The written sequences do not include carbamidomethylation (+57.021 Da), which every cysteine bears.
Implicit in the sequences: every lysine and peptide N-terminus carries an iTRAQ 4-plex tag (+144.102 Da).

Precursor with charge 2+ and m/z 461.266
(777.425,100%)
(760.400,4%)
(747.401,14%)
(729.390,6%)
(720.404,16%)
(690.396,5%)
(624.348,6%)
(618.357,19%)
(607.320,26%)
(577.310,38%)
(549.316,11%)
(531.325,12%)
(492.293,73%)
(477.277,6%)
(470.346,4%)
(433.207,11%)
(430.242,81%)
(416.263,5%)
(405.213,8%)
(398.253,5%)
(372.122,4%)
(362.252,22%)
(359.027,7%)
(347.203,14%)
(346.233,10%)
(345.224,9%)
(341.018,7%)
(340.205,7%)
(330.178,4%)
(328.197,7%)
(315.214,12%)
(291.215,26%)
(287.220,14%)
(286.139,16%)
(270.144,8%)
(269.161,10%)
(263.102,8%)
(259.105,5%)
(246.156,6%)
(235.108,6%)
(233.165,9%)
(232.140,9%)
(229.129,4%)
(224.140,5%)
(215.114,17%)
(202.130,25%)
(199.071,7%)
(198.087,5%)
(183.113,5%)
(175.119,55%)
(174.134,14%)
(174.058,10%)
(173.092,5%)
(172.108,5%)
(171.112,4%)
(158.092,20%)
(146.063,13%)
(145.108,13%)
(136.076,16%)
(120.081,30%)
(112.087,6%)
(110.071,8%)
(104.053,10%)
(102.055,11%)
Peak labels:
175.119	y1
232.140	y2
345.224	y3
492.293	y4
607.320	y5
720.404	y6
202.130	b1
315.214	b2
430.242	b3
577.310	b4
690.396	b5
158.092	y1-NH3
215.114	y2-NH3
328.197	y3-NH3
174.134	a1
287.220	a2
549.316	a4
171.112	int(IG)
235.108	int(DF-CO)
263.102	int(DF)
433.207	int(DFIG)
112.087	R-NH3 immonium
120.081	F immonium
145.108	tag ion
ID: GIDFIGR
Estimated confidence: almost certain
Modifications: only the fixed ones
Molecular formula: C39[13C]3H68N11[15N]O11
Calculated monoisotopic mass: 920.5202 Da
Share of listed intensity explained: 53%
Precursor neutral mass: 920.517 Da
Order not fixed by the main ion series: none

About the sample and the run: Sample: Mus musculus. Experimental condition: material: sperm; itraq mix: Cmtm4 knockout and wild type. Digestion of the proteins employed trypsin. The experiment used Q Exactive as its mass spectrometer.